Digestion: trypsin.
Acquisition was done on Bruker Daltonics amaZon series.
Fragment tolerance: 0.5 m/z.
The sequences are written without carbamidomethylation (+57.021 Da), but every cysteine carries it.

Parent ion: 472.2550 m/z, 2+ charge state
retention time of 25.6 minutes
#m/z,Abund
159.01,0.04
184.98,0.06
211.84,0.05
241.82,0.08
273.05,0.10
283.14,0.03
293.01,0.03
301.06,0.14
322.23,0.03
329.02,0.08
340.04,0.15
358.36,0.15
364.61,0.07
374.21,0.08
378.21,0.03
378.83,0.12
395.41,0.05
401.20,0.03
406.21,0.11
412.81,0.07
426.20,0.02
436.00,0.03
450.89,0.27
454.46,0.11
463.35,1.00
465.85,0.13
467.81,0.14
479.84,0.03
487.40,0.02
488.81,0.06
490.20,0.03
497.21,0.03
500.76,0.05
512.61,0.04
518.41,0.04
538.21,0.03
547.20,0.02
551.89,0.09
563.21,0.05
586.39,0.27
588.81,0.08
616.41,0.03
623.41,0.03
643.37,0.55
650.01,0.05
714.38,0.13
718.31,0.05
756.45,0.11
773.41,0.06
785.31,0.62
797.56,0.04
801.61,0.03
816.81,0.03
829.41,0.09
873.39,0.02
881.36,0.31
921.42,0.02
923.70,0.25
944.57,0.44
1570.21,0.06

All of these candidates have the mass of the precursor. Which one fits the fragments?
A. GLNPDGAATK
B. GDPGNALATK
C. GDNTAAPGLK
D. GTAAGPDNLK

D. Per candidate, the matched b and y ions number 3 for A, 2 for B, 2 for C and 11 for D.

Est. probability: 0.99
What each peak is: parent-H2O++ at 463.35, y8+ at 785.31, y6+ at 643.37, y5+ at 586.39, b5+ at 358.36, b5-H2O+ at 340.04, b4+ at 301.06, y7+ at 714.38, a4+ at 273.05, y3+ at 374.21, b9+ at 797.56, b2+ at 159.01, y6++ at 322.23, b4-H2O+ at 283.14